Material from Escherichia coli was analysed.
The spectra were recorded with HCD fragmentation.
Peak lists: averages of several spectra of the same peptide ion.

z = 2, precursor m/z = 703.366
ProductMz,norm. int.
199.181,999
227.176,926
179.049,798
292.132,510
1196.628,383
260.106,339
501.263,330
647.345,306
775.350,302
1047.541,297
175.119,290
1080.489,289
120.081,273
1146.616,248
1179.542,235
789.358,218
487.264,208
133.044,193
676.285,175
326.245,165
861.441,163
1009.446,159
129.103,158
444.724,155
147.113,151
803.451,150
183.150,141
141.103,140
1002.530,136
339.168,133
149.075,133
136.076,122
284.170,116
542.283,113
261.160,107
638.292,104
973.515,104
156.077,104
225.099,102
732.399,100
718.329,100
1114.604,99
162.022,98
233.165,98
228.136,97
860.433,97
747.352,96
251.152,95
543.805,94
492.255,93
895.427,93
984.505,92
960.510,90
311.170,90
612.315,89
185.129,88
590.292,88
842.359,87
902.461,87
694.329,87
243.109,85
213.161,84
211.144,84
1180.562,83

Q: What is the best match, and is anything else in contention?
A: LLVANTHDHILC(+57.02)
ID confidence: confident

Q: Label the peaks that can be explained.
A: 179.049 [y1] | 292.132 [y2] | 542.283 [y4] | 1009.446 [y8] | 1080.489 [y9] | 590.292 [y10²⁺] | 227.176 [b2] | 326.245 [b3] | 501.263 [b9²⁺] | 1114.604 [b10] | 732.399 [b7-NH3] | 492.255 [b9-H2O²⁺] | 199.181 [a2] | 213.161 [int(LV)] | 251.152 [int(HI)] | 133.044 [immonium C(cam)]

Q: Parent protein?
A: DNA gyrase subunit A (gyrA, P0AES4), residues 581 to 592.